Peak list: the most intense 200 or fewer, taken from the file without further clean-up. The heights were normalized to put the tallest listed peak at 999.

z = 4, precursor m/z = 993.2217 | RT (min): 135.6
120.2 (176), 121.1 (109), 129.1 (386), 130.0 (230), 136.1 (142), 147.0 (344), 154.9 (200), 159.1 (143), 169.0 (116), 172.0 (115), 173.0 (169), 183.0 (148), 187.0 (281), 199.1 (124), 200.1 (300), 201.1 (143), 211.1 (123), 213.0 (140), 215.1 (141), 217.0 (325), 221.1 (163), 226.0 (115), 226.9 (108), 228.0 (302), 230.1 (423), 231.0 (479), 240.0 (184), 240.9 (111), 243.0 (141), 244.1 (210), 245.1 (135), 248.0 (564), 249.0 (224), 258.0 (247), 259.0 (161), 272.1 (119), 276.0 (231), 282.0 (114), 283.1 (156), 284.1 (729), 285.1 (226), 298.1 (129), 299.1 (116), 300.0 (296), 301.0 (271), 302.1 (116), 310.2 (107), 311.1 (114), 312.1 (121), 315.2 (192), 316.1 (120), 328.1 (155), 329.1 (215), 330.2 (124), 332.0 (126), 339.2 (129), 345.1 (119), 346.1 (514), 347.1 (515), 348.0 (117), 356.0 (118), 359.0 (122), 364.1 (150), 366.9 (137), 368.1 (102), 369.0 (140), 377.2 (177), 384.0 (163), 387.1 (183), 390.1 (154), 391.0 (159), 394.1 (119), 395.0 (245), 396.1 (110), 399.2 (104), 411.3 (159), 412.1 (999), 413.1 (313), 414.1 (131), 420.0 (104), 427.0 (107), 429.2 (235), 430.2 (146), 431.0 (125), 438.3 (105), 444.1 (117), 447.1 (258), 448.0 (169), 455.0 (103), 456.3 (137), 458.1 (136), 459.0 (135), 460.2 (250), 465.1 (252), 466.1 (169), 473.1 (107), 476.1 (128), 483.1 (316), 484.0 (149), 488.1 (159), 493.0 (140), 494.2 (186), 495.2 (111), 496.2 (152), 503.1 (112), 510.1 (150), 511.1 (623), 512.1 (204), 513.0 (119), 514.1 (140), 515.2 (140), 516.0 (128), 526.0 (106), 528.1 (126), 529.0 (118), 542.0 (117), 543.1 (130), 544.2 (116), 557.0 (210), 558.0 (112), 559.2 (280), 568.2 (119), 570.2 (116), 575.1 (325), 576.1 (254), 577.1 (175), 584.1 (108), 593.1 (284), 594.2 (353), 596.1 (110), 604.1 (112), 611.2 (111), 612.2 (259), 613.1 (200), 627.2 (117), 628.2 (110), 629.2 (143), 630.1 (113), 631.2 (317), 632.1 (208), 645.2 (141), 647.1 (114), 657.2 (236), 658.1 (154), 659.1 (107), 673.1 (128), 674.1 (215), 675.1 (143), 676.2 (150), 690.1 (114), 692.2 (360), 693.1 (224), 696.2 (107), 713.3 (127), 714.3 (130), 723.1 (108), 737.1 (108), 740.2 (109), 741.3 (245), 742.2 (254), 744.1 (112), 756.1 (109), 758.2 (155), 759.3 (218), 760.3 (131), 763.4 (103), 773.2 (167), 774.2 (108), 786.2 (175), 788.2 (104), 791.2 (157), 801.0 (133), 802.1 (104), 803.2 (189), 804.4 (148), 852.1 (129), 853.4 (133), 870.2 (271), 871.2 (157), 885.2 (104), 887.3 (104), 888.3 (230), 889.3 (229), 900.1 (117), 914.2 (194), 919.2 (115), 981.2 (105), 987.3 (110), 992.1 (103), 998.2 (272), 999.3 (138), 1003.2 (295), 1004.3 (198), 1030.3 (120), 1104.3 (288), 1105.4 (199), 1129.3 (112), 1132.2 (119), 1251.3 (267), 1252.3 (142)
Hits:
1. N(deam)TFTQVVQGNEFQNIPGEQVTEEQFTDEQGNIVTK: 95%
Modified residues: deamidation on N1; Bonds covered: 14 of 34; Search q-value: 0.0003; Species: Homo sapiens
Fragment ions: 147.0 y1, 248.0 y2, 347.1 y3, 460.2 y4, 631.2 y6, 759.3 y7, 888.3 y8, 1104.3 y10, 217.0 b2, 364.1 b3, 465.1 b4, 593.1 b5, 692.2 b6, 791.2 b7, 447.1 b4-H2O, 575.1 b5-H2O, 773.2 b7-H2O, 231.0 y2-NH3 or y4++, 760.3 y7 iso1, 774.2 b7-H2O iso1, 1105.4 y10 iso1

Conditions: Sampled organism(s): Homo sapiens. Sample details: run type: fraction series; material: subcutaneous adipose tissue; fraction: gel slice 1. Proteins were subjected to digestion with trypsin. Spectra from Orbitrap Fusion Lumos. Fragments were measured at unit resolution, so match them within 0.5 m/z.